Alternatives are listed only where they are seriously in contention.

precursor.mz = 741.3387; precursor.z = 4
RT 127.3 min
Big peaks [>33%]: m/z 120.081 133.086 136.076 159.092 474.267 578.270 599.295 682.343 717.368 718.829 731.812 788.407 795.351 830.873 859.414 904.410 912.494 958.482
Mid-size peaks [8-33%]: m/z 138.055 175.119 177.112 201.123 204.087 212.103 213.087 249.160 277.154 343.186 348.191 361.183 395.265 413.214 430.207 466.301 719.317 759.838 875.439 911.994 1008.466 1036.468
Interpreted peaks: 413.214 (y3 +HEK) | 599.295 (y4 +W) | 859.414 (y6 +M(ox)I) | 430.207 (y6++) | 958.482 (y7 +V) | 759.838 (y12++) | 795.351 (y13++ +A) | 830.873 (y14++ +A) | 904.410 (y15++ +F) | 343.186 (b2 +WR) | 682.343 (b5 +PNQ) | 1008.466 (b8 +PDN) | 578.270 (b9++ +F) | 212.103 (int. PN) | 213.087 (int. PD) | 120.081 (imm(F)) | 159.092 (imm(W))
Potential peptides:
  WRPNQPDNFFAAGEDC(cam)VVM(ox)IWHEK, 90%
Modifications: carbamidomethylation on C16 and oxidation on M19
Molecular formula: C133H188N36O38S2
Calculated monoisotopic mass: 2961.3327 Da
Precursor error: -2.4 ppm
Bonds covered: 11 of 23
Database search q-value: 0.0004
Protein: Aggrecan core protein (ACAN, P16112)
Taxon: Homo sapiens
Order not fixed by the main ion series: W1-R2, P3-Q5, P6-N8, G13-V17, M19-I20, H22-K24

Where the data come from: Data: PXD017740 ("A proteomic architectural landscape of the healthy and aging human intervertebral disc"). The sample under study is from Homo sapiens. Spatial proteomics of human lumbar intervertebral discs from a young and an aged cadaver, sampling 11 locations (outer and inner annulus fibrosus, nucleus pulposus and transition zone) across three disc levels to build a reference proteome and describe age-related changes. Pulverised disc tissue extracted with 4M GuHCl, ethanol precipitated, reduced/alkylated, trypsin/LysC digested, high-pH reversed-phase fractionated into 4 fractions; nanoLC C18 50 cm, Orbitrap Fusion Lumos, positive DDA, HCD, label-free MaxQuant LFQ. Conditions of this sample: material: intervertebral disc; extract: 4M guanidine hydrochloride extract, tryptic peptides; fraction: high pH reversed-phase fraction 2. The protein sample was treated with trypsin for digestion. Spectra from Orbitrap Fusion Lumos, fragmentation method HCD.